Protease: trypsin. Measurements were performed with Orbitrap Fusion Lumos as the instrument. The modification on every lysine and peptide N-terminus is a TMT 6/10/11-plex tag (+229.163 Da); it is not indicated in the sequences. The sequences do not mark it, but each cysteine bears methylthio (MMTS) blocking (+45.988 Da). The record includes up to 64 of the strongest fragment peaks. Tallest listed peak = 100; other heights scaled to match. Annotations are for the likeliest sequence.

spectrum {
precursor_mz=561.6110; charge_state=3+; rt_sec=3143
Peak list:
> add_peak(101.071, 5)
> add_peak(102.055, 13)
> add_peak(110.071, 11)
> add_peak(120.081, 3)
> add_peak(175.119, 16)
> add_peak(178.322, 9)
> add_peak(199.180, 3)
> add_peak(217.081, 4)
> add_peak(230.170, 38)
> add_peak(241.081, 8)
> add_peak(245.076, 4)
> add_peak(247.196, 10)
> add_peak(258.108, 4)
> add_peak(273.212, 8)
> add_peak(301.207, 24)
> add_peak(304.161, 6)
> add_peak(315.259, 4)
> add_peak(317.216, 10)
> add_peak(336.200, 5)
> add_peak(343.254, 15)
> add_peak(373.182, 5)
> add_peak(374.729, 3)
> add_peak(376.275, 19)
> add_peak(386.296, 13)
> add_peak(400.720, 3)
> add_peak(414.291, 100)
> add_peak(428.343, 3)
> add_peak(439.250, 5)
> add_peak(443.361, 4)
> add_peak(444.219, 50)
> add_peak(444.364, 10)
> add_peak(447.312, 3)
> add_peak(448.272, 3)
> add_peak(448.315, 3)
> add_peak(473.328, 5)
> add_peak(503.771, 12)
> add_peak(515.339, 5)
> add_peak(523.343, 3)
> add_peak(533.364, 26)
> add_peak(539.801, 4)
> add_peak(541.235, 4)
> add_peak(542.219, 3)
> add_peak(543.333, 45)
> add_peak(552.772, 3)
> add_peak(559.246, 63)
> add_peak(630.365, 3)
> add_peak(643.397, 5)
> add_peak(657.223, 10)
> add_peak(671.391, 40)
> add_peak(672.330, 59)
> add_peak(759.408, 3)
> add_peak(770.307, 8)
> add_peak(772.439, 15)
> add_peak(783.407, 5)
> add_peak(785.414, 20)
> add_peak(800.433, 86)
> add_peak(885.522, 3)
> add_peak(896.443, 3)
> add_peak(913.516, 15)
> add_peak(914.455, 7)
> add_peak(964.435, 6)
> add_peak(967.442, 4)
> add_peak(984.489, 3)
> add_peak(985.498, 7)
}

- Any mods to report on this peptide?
  Yes. To report: phosphorylation on S10.

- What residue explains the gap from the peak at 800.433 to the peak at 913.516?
  Delta = 113.083; match: leucine or isoleucine (L/I) (residue mass 113.084).

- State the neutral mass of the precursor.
  1681.811 Da. Working: subtract the proton mass 1.00728 from the m/z, then multiply by 3.

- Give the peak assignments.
  y1 175.119, y2 304.161, y5 657.223, y6 770.307, b1 343.254, b2 414.291, b3 543.333, b4 671.391, b5 800.433, b6 913.516, y3-H3PO4 373.182, y4-H3PO4 444.219, y5-H3PO4 559.246, y6-H3PO4 672.330, y7-H3PO4 785.414, y8-H3PO4 914.455, b5-NH3 783.407, a1 315.259, a2 386.296, a3 515.339, a4 643.397, a5 772.439, a6 885.522, internal EQ 258.108, Q immonium 101.071, E immonium 102.055, whole tag 230.170

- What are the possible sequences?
  IAEQELLDAS[Phospho]ER, near certain, 99%

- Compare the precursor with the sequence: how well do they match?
  Expected m/z 561.6115; deviation -0.9 ppm.

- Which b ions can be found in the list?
  b1, b2, b3, b4, b5 and b6.